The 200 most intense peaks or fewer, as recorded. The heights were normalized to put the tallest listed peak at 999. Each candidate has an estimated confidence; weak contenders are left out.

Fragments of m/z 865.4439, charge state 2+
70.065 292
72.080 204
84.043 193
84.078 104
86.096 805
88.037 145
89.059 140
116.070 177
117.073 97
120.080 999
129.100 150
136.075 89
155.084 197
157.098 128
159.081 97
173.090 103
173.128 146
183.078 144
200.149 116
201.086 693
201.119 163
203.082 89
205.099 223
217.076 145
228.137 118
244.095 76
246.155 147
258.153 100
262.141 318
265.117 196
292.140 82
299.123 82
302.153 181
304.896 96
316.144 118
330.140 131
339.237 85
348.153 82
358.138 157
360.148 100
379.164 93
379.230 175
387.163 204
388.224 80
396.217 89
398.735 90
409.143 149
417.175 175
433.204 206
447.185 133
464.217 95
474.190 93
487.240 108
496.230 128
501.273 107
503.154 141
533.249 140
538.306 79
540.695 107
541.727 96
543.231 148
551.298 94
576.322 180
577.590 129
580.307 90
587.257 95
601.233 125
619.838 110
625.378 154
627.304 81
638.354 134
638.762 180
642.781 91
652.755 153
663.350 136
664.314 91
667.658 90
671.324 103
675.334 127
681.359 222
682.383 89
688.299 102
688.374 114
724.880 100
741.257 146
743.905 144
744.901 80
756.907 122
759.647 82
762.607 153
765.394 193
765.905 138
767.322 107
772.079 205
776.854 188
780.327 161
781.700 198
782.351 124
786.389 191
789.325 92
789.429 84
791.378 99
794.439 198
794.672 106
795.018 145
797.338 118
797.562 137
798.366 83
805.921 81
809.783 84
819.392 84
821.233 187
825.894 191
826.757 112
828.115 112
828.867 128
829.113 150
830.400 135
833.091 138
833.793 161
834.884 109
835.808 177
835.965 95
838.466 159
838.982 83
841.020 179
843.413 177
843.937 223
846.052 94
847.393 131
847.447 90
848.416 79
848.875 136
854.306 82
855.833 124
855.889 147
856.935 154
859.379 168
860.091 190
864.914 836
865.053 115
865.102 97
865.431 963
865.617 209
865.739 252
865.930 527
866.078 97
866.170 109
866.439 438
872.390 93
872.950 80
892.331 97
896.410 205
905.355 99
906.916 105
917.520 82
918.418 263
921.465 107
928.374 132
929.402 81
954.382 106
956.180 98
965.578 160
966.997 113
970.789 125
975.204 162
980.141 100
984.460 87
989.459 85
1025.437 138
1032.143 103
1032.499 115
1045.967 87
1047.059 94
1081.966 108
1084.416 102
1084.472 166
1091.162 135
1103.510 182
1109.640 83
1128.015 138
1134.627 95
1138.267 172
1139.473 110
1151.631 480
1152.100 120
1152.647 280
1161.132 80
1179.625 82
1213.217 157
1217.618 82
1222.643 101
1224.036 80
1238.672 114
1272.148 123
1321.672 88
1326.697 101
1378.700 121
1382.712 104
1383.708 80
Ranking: {"EAFGSSPFILTK[Carbamyl]FDK": "moderate, 65%", "EAFGSSPFILTKFDK[Carbamyl]": "very weak, 25%"}
The doubt is over which residue is modified.
Protein: NADH dehydrogenase (nuoB, I3R385); Protein's organism: Haloferax mediterranei; Precursor neutral mass: 1728.873 Da
Peak annotations for the first candidate: 120.080 is immonium F, 86.096 is immonium L/I, 201.086 is b2, 1151.631 is y9, 262.141 is y2, 70.065 is immonium P, 918.418 is b9-H2O, 681.359 is y5, 387.163 is b4-H2O, 794.439 is y6, 84.043 is immonium E-H2O, 765.394 is y13++, 576.322 is y9++, 856.935 is parent-NH3++, 129.100 is y1-H2O, 88.037 is immonium D, 183.078 is b2-H2O, 663.350 is y11++, 330.140 is b3-H2O, 1238.672 is y10, 619.838 is y10++, 1382.712 is y12, 173.090 is a2, 1134.627 is y9-NH3, 474.190 is b5-H2O, 664.314 is y5-NH3, 580.307 is y4, 1321.672 is b12, 348.153 is b3, 1383.708 is y12 iso1

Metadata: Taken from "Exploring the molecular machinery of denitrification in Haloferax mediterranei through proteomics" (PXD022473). Origin (species): Haloferax mediterranei ATCC 33500. The sample: strain: R-4 (ATCC 33500); material: membrane fraction (detergent micelles); genotype: wild type; treatment: anaerobic with 50 mM nitrate (denitrifying); time: 6 days anaerobic incubation; medium: 20% salt water with 0.5% yeast extract; extract: Triton X-100 solubilised membrane proteins; method: reversed-phase peptide LC, positive ESI QTOF, Auto MS/MS. Cleavage enzyme: trypsin. Peptides were fragmented with CID.